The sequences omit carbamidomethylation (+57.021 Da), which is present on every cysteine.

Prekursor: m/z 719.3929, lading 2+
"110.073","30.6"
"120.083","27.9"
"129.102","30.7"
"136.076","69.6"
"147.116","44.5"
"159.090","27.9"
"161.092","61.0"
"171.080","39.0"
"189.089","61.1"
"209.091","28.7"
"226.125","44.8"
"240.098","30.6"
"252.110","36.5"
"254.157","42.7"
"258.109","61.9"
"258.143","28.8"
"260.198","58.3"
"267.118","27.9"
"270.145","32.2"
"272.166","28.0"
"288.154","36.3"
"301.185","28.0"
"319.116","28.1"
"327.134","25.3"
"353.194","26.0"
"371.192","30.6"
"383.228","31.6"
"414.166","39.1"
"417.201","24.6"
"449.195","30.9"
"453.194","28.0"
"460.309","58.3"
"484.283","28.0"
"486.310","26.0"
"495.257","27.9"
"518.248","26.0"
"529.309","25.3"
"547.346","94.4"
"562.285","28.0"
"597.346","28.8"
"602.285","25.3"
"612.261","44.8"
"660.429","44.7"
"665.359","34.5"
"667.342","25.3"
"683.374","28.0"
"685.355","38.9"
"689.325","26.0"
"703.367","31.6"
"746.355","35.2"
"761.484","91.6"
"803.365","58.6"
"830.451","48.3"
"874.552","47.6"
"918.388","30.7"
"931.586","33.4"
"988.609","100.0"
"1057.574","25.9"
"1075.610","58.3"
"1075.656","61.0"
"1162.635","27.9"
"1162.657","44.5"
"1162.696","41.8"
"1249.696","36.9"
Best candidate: TSSSSGGLTISSLLK
Probability: 0.99
Not ruled out: -
Chemical formula: C60H108N16O24
Monoisotopic mass: 1436.7722 Da
Matched intensity: 39%
Cleavages seen: 11 of 14
Protein's organism: Mus musculus
Observed mass: 1436.771 Da
Order taken from the database: T1-S2, S12-L13, L14-K15
Labelled peaks: y10 988.609; y5 547.346; y7 761.484; b3-H2O 258.109; b2 189.089; a2 161.092; y11 1075.656; y2 260.198; y4 460.309; y8 874.552; y6 660.429; y12 1162.657; y13 1249.696; int(ISS) 288.154; y9 931.586; int(ISS-H2O) 270.145; y1-H2O 129.102; y11-H2O²⁺ 529.309

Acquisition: The sample was sourced from Mus musculus. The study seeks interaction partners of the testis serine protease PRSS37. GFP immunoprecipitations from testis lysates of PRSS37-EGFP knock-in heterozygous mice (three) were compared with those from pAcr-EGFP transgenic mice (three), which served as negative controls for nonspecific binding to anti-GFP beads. Testis lysates immunoprecipitated with anti-GFP mAb magnetic beads; SDS elution, TCA precipitation, reduction/alkylation, trypsin digestion; nanoLC C18 90 min gradient on TripleTOF 5600, IDA mode. The sample: material: testis; genotype: pAcr-EGFP transgenic; extract: anti-GFP immunoprecipitation. Cleavage enzyme: trypsin. Mass spectrometer: TripleTOF 5600.